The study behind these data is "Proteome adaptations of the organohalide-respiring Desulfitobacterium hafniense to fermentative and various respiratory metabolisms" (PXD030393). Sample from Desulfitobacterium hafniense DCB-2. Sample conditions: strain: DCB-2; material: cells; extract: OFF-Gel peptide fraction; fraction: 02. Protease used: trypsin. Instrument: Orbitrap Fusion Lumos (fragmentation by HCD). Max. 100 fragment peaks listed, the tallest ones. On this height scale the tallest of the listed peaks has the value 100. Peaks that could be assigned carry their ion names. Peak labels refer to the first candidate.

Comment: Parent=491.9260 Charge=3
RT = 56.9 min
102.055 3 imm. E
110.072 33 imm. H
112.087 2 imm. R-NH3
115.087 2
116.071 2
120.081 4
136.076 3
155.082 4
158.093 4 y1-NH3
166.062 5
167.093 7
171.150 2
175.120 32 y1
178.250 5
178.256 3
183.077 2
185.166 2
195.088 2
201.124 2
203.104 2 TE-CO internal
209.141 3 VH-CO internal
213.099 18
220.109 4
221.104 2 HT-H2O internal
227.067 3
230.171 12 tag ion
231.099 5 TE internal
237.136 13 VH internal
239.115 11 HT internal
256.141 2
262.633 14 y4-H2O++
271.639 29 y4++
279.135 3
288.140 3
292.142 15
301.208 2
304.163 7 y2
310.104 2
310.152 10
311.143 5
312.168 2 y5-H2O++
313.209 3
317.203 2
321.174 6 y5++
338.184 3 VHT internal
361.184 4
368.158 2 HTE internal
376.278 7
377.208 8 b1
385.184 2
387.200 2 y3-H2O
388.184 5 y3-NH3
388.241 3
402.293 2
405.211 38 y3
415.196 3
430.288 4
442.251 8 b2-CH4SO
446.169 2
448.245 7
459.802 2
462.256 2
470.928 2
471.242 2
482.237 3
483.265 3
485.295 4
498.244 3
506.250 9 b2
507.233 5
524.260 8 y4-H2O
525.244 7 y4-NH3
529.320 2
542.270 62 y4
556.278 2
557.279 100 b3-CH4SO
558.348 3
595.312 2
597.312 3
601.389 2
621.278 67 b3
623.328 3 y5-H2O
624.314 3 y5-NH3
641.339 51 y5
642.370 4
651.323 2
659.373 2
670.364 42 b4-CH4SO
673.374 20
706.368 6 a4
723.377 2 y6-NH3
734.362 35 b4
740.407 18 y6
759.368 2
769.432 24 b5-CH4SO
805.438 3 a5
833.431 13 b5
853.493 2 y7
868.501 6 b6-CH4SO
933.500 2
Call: [TMT6plex]-M[Oxidation]EDIVVHTER
Confidence in the match: almost certain
Modifications: a TMT 6/10/11-plex tag on the N-terminus and oxidation on M1
Molecular formula: C59[13C]4H105N16[15N]O21S
Theoretical neutral mass: 1472.7496 Da
Mass error: +4.4 ppm
Protein: Global transcriptional regulator CodY (codY, B8FRG7)
Residues the ladder does not order: none